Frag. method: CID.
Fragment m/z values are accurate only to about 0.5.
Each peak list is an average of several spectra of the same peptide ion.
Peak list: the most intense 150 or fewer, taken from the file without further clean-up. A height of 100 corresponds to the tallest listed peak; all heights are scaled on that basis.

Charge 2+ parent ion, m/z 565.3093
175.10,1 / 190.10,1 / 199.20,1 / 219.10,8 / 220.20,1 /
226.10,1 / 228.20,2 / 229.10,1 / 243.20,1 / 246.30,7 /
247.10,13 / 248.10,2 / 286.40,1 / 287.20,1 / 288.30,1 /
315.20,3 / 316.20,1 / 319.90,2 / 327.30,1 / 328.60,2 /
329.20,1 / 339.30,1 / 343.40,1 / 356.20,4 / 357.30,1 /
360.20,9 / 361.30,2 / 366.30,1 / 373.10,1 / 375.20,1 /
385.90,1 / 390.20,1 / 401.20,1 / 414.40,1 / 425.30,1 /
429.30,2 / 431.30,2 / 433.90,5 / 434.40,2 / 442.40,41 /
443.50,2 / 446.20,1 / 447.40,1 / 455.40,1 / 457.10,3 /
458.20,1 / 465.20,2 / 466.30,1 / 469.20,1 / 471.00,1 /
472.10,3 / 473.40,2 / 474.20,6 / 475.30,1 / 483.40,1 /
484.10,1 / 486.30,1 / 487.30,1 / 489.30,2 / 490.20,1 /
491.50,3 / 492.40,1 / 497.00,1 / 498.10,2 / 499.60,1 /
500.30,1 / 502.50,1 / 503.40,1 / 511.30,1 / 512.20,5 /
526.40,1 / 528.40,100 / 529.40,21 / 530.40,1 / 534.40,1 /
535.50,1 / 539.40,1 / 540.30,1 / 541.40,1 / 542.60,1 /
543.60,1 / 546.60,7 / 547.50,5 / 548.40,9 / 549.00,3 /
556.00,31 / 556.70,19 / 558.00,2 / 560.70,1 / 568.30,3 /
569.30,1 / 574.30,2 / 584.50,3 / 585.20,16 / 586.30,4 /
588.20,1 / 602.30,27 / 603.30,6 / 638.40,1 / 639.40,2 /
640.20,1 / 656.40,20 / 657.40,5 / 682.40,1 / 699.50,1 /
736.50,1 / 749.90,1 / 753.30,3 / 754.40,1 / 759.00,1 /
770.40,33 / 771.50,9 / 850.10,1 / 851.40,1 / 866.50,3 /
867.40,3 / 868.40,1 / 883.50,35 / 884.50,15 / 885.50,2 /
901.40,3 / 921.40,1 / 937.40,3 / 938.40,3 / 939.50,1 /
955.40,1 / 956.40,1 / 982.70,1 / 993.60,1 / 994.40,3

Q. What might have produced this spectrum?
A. FVLNQPANAR
Estimated confidence: 0.99
Also possible: none in contention

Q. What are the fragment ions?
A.
ion	m/z
a2	219.10
y2	246.30
b2	247.10
y3 or b3	360.20
y4	431.30
y8++	442.40
b4-NH3	457.10
b4-NH3 isotope	458.20
b4	474.20
b4 isotope	475.30
y5	528.40
y5 isotope	529.40
precursor-H2O++	556.00
b5-NH3	585.20
b5-NH3 isotope	586.30
b5	602.30
b5 isotope	603.30
y6	656.40
y6 isotope	657.40
y7	770.40
y7 isotope	771.50
b8-NH3	867.40
b8-NH3 isotope	868.40
y8	883.50
b8	884.50
b8 isotope	885.50
b9-H2O	937.40

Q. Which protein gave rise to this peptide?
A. PTS system trehalose-specific EIIBC component (treB, P36672), residues 35 to 44.

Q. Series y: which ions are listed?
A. y2, y4, y5, y6, y7 and y8.

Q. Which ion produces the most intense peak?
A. Identity of m/z 528.40: y5 - the last 5 residues (PANAR), charge 1+.